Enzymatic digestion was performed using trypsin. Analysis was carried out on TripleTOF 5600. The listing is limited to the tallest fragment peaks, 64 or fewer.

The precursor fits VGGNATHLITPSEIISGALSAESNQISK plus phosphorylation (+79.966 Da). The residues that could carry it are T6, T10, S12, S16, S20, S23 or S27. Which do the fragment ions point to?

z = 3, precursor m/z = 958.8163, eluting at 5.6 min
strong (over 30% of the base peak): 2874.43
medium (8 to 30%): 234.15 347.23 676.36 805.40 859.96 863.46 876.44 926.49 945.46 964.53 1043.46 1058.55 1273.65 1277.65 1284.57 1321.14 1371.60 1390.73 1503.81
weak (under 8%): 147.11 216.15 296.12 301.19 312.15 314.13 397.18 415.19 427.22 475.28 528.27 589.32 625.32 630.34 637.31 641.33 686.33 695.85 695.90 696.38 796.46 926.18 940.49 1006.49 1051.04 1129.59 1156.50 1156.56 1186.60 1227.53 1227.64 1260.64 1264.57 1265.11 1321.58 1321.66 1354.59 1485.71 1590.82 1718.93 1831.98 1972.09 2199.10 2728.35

Site = S20; peptide = VGGNATHLITPSEIISGALS(ph)AESNQISK. Fits S20, not S23: y(6) at 676.36, y(7) at 805.40 and y(8) at 876.44. Supporting ion data: b(18)²⁺ at 859.96, y(12) at 1284.57 and b(19) at 1831.98. Fit: S20, not S16. Modification at S20 explains y(2) at 234.15, y(6) at 676.36 and y(7) at 805.40; modification at S27 does not.

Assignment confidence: very high, 99%
Annotation: y(1) (147.11); y(2) (234.15); y(3) (347.23); PSEI internal (427.22); y(4) (475.28); b(7) (637.31); y(6) (676.36); y(7) (805.40); b(18)²⁺ (859.96); b(9) (863.46); y(8) (876.44); y(9)-H3PO4 (945.46); b(10) (964.53); y(19)²⁺ (1006.49); b(22)-H3PO4²⁺ (1051.04); y(10)-H3PO4 (1058.55); y(11)-H3PO4 (1129.59); y(12)-H3PO4 (1186.60); b(13)-NH3 (1260.64); y(13)-H3PO4 (1273.65); b(13) (1277.65); y(12) (1284.57); b(26)²⁺ (1321.14); y(13)-NH3 (1354.59); y(13) (1371.60); b(14) (1390.73); b(15) (1503.81); b(18) (1718.93); b(19) (1831.98); b(21)-H3PO4 (1972.09); b(22) (2199.10); b(27) (2728.35); prec (2874.43)